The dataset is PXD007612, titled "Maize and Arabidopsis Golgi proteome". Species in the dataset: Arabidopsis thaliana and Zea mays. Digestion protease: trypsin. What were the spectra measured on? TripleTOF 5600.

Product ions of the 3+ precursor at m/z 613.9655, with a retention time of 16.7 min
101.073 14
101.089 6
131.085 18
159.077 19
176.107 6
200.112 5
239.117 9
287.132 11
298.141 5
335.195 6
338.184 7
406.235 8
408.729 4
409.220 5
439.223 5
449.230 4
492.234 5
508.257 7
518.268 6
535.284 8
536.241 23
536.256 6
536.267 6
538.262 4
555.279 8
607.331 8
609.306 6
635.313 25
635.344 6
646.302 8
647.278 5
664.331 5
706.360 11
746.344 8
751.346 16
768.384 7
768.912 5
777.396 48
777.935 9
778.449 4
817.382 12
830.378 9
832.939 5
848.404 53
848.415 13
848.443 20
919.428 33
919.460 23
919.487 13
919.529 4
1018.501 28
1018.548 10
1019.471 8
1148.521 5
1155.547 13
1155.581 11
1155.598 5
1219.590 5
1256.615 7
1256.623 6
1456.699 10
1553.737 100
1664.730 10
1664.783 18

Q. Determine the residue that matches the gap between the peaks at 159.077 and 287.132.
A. Gap 128.055: glutamine (Q), residue mass 128.059.

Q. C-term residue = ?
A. The residue is lysine (K).

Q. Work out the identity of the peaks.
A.
335.195	y3
406.235	y4
535.284	y5
664.331	y6
751.346	y7
848.404	y8
919.428	y9
1018.501	y10
1155.581	y11
1256.615	y12
1456.699	y14
1553.737	y15
777.396	y15^2
159.077	b2
287.132	b3
518.268	y5-NH3
646.302	y6-H2O
647.278	y6-NH3
830.378	y8-H2O
768.384	y15-H2O^2
1664.783	y16-NH3
536.267	b11-H2O^2
131.085	a2
239.117	int TH
298.141	int PAE
338.184	int THV
409.220	int THVA
536.256	int PAETH
635.313	int PAETHV
101.073	Imm-Q

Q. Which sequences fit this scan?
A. SAQPAETHVAPSEEATSK
How sure: 99%

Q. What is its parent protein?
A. dihydrolipoyllysine-residue succinyltransferase (Zm00014a_032533, A0A3L6G8C4, Zea mays), residues 191 to 208 (other genes whose proteins hold it: 6).

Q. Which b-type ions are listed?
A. b2 and b3.